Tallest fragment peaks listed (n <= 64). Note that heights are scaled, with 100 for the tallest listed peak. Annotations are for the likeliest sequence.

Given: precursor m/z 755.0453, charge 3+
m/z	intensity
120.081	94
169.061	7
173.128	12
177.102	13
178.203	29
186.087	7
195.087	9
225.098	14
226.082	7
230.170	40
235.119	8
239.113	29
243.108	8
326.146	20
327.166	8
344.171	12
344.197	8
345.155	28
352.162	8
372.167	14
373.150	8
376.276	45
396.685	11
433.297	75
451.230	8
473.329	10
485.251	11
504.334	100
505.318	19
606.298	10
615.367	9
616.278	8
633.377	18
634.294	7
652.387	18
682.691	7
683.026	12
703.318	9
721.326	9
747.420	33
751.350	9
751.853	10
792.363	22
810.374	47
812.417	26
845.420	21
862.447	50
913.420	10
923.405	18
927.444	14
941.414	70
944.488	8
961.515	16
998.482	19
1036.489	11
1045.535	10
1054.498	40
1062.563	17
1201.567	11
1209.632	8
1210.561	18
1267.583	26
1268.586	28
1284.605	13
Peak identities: y1 376.276; y2 433.297; y3 504.334; y4 633.377; y5 747.420; y6 862.447; y7 961.515; y8 1062.563; y9 1209.632; b2 239.113; b3 326.146; b8 810.374; b9 941.414; b10 1054.498; b11 1201.567; y4-H2O 615.367; y6-NH3 845.420; y7-NH3 944.488; y8-NH3 1045.535; b6-H2O 634.294; b7-H2O 721.326; b8-H2O 792.363; b8-H2O 2+ 396.685; b9-H2O 923.405; b10-H2O 1036.489; b12-H2O 1284.605; a9 913.420; int(HS) 225.098; int(PQT) 327.166; int(PQTSAM) 616.278; imm F 120.081; tag ion 230.170
Top candidate: THSPQTSAMLFTVDNEAGK(+229.16), 99%
PTMs: a TMT 6/10/11-plex tag on K19; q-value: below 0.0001; Organism: Mus musculus; Order taken from the database: T1-H2, P4-A8

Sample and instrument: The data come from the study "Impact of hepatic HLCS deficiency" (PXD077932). Sample: Mus musculus. Recorded for this sample: run type: fraction series; material: liver; genotype: Hlcs floxed; time: 24 h fasted; tmt mix: eGFP-injected control and iCre-injected Hlcs liver knockout; fraction: 17. Proteins were proteolysed with trypsin. Precursors were fragmented using HCD; instrument: Orbitrap Fusion Lumos.